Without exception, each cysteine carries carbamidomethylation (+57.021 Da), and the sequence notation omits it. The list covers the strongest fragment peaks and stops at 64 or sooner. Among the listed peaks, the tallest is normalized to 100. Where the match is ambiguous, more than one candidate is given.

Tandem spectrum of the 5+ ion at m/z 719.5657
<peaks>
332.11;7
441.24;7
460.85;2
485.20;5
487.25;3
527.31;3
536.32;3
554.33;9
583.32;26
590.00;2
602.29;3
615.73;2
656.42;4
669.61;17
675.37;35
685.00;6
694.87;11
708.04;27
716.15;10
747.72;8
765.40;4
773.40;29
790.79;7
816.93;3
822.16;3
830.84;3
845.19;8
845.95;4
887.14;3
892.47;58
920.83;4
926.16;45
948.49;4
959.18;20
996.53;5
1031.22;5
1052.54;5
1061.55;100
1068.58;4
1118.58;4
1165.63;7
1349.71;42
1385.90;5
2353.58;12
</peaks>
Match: SEDTASQVTPSQKIPETTDTKPSPPAEDKQKPR
Confidence in the match: fairly high
Alternatives: none
Chemical formula: C151H249N43O58
Monoisotopic mass: 3592.7857 Da
Precursor mass error: +1.8 ppm
Intensity explained: 71%
Protein match: Dihydrolipoyllysine-residue succinyltransferase component of 2-oxoglutarate dehydrogenase complex 2, mitochondrial (At4g26910, Q8H107)
Residues: 169-201
Taxon: Arabidopsis thaliana
Precursor neutral mass: 3592.792 Da
Peak identities:
<peaks>
332.11;7 = b3
441.24;7 = int(IPET)
460.85;2 = n/a
485.20;5 = n/a
487.25;3 = n/a
527.31;3 = n/a
536.32;3 = n/a
554.33;9 = int(PSQKI)
583.32;26 = y10^2
590.00;2 = n/a
602.29;3 = n/a
615.73;2 = n/a
656.42;4 = y5
669.61;17 = n/a
675.37;35 = y12^2
685.00;6 = n/a
694.87;11 = n/a
708.04;27 = y19^3
716.15;10 = parent-17^5
747.72;8 = n/a
765.40;4 = n/a
773.40;29 = n/a
790.79;7 = n/a
816.93;3 = n/a
822.16;3 = n/a
830.84;3 = n/a
845.19;8 = n/a
845.95;4 = n/a
887.14;3 = n/a
892.47;58 = y24^3
920.83;4 = n/a
926.16;45 = y25^3
948.49;4 = y17^2
959.18;20 = y26^3
996.53;5 = n/a
1031.22;5 = n/a
1052.54;5 = y19-18^2
1061.55;100 = y19^2
1068.58;4 = y9
1118.58;4 = n/a
1165.63;7 = y10
1349.71;42 = y12
1385.90;5 = n/a
2353.58;12 = n/a
</peaks>

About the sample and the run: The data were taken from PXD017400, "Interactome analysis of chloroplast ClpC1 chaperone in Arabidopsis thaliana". Biological source: Arabidopsis thaliana. Conditions of this sample: material: rosette leaf, StrepTactin affinity eluate. Proteins were subjected to digestion with trypsin. Instrument | Q Exactive.